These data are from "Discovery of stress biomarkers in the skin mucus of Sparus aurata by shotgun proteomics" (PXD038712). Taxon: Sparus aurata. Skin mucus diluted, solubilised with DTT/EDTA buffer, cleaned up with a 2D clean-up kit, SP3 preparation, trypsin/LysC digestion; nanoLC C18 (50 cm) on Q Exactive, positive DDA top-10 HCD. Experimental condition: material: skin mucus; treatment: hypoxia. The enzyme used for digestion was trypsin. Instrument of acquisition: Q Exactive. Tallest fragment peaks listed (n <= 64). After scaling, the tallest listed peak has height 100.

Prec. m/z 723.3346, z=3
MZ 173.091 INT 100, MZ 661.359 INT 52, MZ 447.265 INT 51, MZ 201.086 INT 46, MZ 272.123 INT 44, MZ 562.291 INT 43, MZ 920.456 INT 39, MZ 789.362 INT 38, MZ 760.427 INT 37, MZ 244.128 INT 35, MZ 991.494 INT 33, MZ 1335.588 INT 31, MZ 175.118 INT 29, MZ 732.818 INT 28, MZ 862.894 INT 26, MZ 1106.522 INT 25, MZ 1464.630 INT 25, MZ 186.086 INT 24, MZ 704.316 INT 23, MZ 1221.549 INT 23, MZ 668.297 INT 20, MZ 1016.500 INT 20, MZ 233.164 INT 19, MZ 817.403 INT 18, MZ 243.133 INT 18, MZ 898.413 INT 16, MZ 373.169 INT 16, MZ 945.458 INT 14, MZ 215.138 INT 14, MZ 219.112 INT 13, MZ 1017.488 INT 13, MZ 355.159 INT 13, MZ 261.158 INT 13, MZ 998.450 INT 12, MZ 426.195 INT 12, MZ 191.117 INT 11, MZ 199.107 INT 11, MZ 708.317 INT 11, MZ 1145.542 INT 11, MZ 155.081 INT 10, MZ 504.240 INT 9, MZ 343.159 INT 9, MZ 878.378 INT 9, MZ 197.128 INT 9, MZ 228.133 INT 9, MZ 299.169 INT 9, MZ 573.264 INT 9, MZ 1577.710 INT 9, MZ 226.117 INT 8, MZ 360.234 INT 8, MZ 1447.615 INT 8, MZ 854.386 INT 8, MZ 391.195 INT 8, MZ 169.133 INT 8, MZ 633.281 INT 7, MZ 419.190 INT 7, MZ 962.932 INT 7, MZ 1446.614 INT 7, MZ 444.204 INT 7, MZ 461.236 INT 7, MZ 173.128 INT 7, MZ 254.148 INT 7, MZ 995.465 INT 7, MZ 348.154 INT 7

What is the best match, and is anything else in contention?
TAAEAFLENDDAC(cam)VVDSGKR - 0.99

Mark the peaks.
b2-H2O	155.081
b2	173.091
y1	175.118
internal-AF-CO	191.117
internal-AE	201.086
internal-LE-CO	215.138
internal-AF	219.112
b3-H2O	226.117
internal-FL-CO	233.164
internal-LE	243.133
b3	244.128
internal-FL	261.158
internal-AAE	272.123
internal-AAEA	343.159
internal-EAF	348.154
b4-H2O	355.159
y3	360.234
b4	373.169
internal-AEAF	419.190
b5-H2O	426.195
b5	444.204
y4	447.265
internal-EAFL	461.236
internal-FLEN	504.240
y5	562.291
b6-H2O	573.264
y6	661.359
y12^2	668.297
y13^2	732.818
y7	760.427
y14^2	789.362
y15-NH3^2	854.386
y15^2	862.894
y16^2	898.413
y8	920.456
y17^2	962.932
y9	991.494
y18^2	998.450
y10	1106.522
y11	1221.549
y12	1335.588
y13-H2O	1446.614
y13-NH3	1447.615
y13	1464.630
y14	1577.710

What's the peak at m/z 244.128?
Assignment for m/z 244.128: b3, i.e. the first 3 residues (TAA), charge 1+.

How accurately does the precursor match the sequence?
Theoretical m/z = 723.3357, thus error = -1.5 ppm.